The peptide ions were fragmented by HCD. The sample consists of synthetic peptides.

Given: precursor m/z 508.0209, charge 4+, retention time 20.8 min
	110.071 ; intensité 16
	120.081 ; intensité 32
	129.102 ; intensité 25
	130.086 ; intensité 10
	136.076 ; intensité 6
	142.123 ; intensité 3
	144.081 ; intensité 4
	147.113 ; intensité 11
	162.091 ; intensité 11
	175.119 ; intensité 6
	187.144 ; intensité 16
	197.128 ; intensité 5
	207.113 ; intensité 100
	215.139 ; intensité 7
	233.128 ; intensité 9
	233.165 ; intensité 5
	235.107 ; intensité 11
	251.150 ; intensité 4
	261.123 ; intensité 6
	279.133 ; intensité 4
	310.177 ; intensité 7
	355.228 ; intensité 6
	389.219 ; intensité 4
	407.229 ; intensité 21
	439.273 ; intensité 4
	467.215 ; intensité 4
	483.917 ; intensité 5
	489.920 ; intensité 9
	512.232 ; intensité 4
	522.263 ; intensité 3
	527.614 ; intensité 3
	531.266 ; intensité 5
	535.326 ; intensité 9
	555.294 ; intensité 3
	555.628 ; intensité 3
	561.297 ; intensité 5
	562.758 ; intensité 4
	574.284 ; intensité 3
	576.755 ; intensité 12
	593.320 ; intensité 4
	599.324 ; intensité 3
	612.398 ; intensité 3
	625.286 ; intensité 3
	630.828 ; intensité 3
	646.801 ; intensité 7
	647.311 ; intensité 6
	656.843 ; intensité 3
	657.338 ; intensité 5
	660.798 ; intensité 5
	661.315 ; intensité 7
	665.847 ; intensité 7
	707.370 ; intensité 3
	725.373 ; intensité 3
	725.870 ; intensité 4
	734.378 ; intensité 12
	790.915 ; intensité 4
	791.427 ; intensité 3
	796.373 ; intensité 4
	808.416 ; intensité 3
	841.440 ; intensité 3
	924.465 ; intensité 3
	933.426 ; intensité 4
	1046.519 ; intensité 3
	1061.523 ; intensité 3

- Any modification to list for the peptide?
  None.

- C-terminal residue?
  It is lysine (K).

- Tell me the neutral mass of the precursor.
  Multiplying (m/z − 1.00728) by 4 gives a neutral mass of 2028.054 Da.

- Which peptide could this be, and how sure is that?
  SFLTLHQRTHTGDKPYK
Confidence in the match: high

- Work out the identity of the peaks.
  147.113 (y1), 310.177 (y2), 407.229 (y3), 535.326 (y4), 707.370 (y6), 808.416 (y7), 1046.519 (y9), 665.847 (y11++), 734.378 (y12++), 489.920 (y12+++), 790.915 (y13++), 527.614 (y13+++), 841.440 (y14++), 561.297 (y14+++), 235.107 (b2), 129.102 (y1-H2O), 130.086 (y1-NH3), 389.219 (y3-H2O), 656.843 (y11-H2O++), 657.338 (y11-NH3++), 725.373 (y12-H2O++), 725.870 (y12-NH3++), 207.113 (a2), 187.144 (LT-CO internal), 197.128 (LT-H2O internal), 215.139 (LT internal), 233.128 (PY-CO internal), 251.150 (LH internal), 261.123 (PY internal), 110.071 (Imm-H), 120.081 (Imm-F), 136.076 (Imm-Y)

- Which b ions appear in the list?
  b2.

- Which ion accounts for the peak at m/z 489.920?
  The ion y12+++ gives the peak at m/z 489.920; it corresponds to the last 12 residues (HQRTHTGDKPYK), charge 3+.